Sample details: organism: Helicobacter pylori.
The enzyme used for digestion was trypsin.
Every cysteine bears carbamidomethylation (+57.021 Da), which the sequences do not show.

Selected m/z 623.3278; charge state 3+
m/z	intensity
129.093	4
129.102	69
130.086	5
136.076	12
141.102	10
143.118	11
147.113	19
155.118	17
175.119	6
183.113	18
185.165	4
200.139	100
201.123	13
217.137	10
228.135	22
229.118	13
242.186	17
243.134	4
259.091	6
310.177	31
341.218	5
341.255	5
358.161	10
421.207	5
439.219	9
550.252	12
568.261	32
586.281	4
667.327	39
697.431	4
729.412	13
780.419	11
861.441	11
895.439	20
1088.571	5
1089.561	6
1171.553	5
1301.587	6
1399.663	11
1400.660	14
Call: NIIKVEFEDLVEEYK
Est. probability: 99%
Calculated mass: 1866.9615 Da
Bonds covered: 11 of 14
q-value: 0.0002
Precursor neutral mass: 1866.962 Da
Annotated peaks:
129.102	y_1-H2O+
130.086	y_1-NH3+
136.076	imm. Y
147.113	y_1+
200.139	a_2+
201.123	int VE-CO
228.135	b_2+
229.118	int VE
242.186	int IK
259.091	int EE
310.177	y_2+
341.218	b_3+
341.255	int IKV
358.161	int EDL
421.207	y_3-H2O+
439.219	y_3+
550.252	y_4-H2O+
568.261	y_4+
586.281	y_9++
667.327	y_5+
697.431	b_6+
780.419	y_6+
861.441	b_14++
895.439	y_7+
1088.571	b_9+
1089.561	b_9+ isotope
1171.553	y_9+
1399.663	y_11+
1400.660	y_11+ isotope